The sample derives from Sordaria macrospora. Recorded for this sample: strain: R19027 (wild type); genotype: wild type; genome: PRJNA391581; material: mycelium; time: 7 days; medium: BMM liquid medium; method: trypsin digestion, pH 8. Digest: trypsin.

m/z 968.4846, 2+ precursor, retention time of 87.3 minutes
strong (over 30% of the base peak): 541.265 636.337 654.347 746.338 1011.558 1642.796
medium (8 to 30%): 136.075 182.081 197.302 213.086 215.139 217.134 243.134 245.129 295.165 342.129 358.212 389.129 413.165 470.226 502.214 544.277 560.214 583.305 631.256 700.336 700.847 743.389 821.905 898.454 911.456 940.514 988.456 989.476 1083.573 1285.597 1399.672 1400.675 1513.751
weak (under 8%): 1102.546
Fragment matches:
y1+ +Y: 182.081
y2+ +I: 295.165
b4+: 413.165
b5+ +K: 541.265
b6+ +I: 654.347
b8+ +PF: 898.454
b9+ +I: 1011.558
b13+: 1399.672
b13++: 700.336
b6-H2O+: 636.337
internal-PD: 213.086
internal-LE-CO: 215.139
internal-PF-CO: 217.134
internal-LE: 243.134
internal-PF: 245.129
internal-PDE: 342.129
internal-IPF: 358.212
internal-ADSD: 389.129
internal-PDEK: 470.226
internal-PFIAD: 544.277
internal-PDEKI: 583.305
Y immonium: 136.075
Best match: APDEKIPFIADSDLEIY - 99%
Mods: none
Molecular formula: C89H134N18O30
Monoisotopic mass: 1934.9513 Da
Precursor mass error: +1.7 ppm
Share of listed intensity explained: 63%
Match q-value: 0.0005
From protein: Dipeptidyl peptidase 3 (SMACR_04358, A0A8S9A2N1)
Position in protein: 480-496
Observed mass: 1934.955 Da